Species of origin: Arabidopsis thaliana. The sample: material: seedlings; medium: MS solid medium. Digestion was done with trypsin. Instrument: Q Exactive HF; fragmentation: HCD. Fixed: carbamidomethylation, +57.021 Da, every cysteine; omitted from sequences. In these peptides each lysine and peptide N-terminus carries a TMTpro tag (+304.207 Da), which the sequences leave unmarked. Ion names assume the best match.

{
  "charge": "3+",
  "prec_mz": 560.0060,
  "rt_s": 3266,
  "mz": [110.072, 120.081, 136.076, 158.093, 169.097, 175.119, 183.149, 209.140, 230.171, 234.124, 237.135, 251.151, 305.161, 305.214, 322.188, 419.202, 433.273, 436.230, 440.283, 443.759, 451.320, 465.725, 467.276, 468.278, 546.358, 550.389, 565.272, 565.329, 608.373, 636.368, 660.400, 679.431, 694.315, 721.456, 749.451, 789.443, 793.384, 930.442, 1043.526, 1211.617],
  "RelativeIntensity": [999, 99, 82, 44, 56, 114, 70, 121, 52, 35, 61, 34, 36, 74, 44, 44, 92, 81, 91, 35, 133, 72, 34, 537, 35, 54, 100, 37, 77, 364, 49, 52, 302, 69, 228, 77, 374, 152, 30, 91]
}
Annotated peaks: [(305.214, "cleaved tag"), (433.273, "b1"), (451.320, "y1"), (546.358, "b2"), (550.389, "y2"), (660.400, "b3"), (679.431, "y3"), (789.443, "b4")]
Interpretation: QLNEPIEVK (90%)
Chemical formula: C63[13C]14H130N14[15N]4O22
Calculated monoisotopic mass: 1676.9958 Da
Explained intensity: 11%
Backbone bonds with an ion: 7 of 8
Observed mass: 1676.996 Da
Order taken from the database: P5-I6
Likely also present: YPALHVEENFR (3+, m/z 560.30): y1 175.119, y2 322.188, y3 436.230, y4 565.272, b2 565.329, b3 636.368, y5 694.315, b4 749.451, y6 793.384, y7 930.442, y8 1043.526, y10 1211.617